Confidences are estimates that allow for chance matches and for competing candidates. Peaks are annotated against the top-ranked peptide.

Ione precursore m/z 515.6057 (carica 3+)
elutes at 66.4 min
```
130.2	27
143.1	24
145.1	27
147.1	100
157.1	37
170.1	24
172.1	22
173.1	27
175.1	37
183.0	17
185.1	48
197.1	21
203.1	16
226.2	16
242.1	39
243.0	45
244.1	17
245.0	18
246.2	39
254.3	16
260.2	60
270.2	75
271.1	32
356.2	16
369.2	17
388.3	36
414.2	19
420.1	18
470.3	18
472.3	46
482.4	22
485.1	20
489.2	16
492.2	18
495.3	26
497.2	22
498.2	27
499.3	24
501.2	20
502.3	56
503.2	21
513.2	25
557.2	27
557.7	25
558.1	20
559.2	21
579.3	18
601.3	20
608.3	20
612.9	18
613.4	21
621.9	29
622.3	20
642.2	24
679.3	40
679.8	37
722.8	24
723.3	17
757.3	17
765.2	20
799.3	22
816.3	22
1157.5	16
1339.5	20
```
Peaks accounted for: 147.1 = y1; 170.1 = b2-H2O; 242.1 = y2-H2O; 260.2 = y2; 388.3 = y4; 482.4 = y13+++; 501.2 = y9++; 502.3 = y5; 503.2 = y5 isotope; 513.2 = b9-H2O++; 557.2 = y10++; 579.3 = b10++; 601.3 = y6; 608.3 = b11++; 621.9 = y11++; 679.3 = y12++; 722.8 = y13++; 816.3 = b7; 1157.5 = b10
Sequence: (carb)-GSDELRDKVNGALK
Est. probability: 0.65
Competing matches: none of these (prob. 0.35)

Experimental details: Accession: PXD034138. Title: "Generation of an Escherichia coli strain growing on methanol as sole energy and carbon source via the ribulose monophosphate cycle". Species: Escherichia coli. Experimental condition: material: cells. Digestion: trypsin. Acquisition instrument: Orbitrap Fusion Lumos. Expect fragment mass errors of up to 0.5 m/z.